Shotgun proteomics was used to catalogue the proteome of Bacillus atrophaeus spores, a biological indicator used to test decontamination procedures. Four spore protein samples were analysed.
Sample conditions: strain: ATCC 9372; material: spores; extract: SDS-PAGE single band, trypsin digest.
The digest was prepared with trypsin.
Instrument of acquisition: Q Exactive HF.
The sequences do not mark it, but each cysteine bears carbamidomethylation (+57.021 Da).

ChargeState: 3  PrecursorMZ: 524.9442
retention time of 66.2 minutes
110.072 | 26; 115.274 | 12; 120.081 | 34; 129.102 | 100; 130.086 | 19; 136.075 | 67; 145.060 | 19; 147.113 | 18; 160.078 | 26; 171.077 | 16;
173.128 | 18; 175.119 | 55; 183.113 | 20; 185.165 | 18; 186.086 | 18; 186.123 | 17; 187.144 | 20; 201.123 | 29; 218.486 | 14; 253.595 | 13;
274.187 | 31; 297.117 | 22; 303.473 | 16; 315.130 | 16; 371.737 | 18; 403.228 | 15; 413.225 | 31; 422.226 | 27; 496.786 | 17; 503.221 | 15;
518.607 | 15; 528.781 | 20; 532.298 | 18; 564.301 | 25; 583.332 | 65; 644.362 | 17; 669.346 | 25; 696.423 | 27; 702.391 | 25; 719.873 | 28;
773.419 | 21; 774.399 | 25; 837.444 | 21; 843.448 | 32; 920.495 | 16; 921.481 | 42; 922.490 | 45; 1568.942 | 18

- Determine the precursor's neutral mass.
  Computed: 1571.811 Da. Method: (m/z − 1.00728) × 3.

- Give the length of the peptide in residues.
  16 amino acid residues.

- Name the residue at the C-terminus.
  R (arginine).

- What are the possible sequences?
  SGSTIAGGVM[+15.9949]LGLTHR
Conf.: 99%
Could also be: none close

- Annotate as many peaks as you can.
  110.072 = imm(H), 145.060 = b2+, 175.119 = y1+, 186.086 = int. AGG, 315.130 = b4-H2O+, 413.225 = y3+, 422.226 = y7++, 496.786 = y10-CH4SO++, 528.781 = y10++, 564.301 = y11++, 583.332 = y5+, 696.423 = y6+, 843.448 = y7+

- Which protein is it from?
  Undecaprenyl-diphosphatase (uppP, A0ABM5M0N4), residues 178 to 193.

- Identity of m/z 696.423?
  Identity of m/z 696.423: y6+ - the last 6 residues (LGLTHR), charge 1+.

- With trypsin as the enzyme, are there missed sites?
  The peptide contains none.

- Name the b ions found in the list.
  b2.